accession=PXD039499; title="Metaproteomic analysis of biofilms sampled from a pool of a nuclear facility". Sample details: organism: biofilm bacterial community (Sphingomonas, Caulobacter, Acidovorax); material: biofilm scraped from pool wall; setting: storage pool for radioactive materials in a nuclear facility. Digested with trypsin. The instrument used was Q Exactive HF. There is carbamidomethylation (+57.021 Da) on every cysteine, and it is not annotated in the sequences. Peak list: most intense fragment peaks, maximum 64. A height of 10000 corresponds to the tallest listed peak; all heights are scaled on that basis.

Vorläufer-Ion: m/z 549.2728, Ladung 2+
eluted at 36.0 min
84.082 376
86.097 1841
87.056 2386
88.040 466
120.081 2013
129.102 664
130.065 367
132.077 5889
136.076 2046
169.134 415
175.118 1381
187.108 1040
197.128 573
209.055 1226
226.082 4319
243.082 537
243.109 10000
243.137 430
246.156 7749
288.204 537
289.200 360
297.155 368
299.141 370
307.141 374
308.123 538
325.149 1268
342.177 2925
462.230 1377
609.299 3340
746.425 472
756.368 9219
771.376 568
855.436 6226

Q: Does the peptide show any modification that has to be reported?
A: No, none to report.

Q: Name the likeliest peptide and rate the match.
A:
#1 NQVFFTDAR [99%]

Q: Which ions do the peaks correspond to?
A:
87.056 a1
88.040 D immonium
120.081 F immonium
175.118 y1
226.082 b2-NH3
243.109 b2
246.156 y2
325.149 b3-NH3
342.177 b3
462.230 y4
609.299 y5
756.368 y6
855.436 y7